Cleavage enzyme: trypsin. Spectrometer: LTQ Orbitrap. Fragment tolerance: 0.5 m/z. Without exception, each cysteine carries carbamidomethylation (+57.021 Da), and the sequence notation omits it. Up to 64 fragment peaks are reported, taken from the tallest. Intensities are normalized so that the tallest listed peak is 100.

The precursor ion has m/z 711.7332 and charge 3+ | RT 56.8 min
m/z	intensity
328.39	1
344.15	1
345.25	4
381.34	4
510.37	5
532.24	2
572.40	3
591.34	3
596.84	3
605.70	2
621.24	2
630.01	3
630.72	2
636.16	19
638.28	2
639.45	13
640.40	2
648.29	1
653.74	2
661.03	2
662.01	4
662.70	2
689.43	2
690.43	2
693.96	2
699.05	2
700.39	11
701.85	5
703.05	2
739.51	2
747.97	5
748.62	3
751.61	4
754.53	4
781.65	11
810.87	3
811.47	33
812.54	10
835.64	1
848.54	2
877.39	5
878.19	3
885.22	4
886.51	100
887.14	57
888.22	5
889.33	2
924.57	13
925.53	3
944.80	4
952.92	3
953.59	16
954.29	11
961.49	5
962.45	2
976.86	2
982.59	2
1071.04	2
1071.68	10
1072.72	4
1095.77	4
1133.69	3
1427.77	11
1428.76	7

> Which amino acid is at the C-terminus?
R = arginine.

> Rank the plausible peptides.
{"NLK[Label:13C(6)]PIK[Label:13C(6)]PMQFLGDEETVR[Label:13C(6)]": 0.99}

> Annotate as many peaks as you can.
381.34 [y(3)], 510.37 [y(4)], 639.45 [y(5)], 754.53 [y(6)], 811.47 [y(7)], 924.57 [y(8)], 1071.68 [y(9)], 1427.77 [y(12)], 781.65 [y(13)++], 886.51 [y(15)++], 953.59 [y(16)++], 636.16 [y(16)+++], 572.40 [b(5)], 662.01 [b(11)++], 690.43 [b(12)++], 747.97 [b(13)++], 944.80 [y(16)-H2O++], 640.40 [y(5) 13C], 925.53 [y(8) 13C], 1072.72 [y(9) 13C], 1428.76 [y(12) 13C]

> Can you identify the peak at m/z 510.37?
The peak at m/z 510.37 comes from y(4), that is, the last 4 residues (ETVR), charge 1+.

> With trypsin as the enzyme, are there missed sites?
None were missed.

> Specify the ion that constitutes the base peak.
Identity of m/z 886.51: y(15)++ - the last 15 residues (PIKPMQFLGDEETVR), charge 2+.

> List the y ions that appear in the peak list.
y3, y4, y5, y6, y7, y8, y9, y12, y13, y15 and y16.